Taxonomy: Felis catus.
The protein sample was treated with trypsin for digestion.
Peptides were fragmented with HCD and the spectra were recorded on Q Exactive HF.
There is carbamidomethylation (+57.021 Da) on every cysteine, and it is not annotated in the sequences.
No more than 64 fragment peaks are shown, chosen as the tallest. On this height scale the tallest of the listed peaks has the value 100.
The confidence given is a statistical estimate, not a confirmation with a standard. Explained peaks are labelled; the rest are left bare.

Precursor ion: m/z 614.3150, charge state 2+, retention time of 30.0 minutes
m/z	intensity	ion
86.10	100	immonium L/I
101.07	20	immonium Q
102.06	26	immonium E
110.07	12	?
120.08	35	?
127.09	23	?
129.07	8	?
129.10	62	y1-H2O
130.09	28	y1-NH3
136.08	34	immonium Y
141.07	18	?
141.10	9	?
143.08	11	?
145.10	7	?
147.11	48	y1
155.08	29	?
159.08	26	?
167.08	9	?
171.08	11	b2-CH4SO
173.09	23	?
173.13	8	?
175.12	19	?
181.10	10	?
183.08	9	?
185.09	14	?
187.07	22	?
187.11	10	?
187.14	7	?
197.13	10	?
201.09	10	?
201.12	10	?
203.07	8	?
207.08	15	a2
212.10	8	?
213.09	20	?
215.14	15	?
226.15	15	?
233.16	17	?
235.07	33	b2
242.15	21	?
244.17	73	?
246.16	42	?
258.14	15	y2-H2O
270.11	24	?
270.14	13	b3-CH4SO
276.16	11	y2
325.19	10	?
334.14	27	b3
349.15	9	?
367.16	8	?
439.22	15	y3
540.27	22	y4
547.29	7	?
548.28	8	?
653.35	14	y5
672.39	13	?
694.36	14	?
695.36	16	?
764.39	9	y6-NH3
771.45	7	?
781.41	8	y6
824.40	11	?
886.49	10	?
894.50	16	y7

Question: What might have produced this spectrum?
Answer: M(ox)SVLQITYEK
Assignment confidence: almost certain, 99%

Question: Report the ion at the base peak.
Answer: The peak at m/z 86.10 belongs to immonium L/I, i.e. the immonium ion of leucine or isoleucine.

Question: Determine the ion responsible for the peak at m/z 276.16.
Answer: The peak at m/z 276.16 is y2: the last 2 residues (EK), charge 1+.